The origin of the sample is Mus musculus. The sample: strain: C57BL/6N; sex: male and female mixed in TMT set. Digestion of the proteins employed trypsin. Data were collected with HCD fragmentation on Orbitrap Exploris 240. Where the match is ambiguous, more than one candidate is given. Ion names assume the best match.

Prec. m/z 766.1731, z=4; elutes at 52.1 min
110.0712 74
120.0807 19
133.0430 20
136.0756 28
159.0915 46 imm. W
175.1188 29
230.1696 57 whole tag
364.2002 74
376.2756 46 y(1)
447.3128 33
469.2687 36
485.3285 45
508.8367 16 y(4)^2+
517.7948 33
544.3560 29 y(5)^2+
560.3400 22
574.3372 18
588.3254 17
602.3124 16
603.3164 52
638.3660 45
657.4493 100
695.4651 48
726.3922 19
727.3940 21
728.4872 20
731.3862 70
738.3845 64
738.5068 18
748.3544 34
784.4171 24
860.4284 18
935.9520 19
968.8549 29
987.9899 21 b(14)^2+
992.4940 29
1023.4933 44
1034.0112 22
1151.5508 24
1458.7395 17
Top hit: [TMT6plex]-DAEMPATEK[TMT6plex]DLAEDAPWK[TMT6plex]K[TMT6plex]
Confidence: 0.60
Precursor neutral mass: 3060.663 Da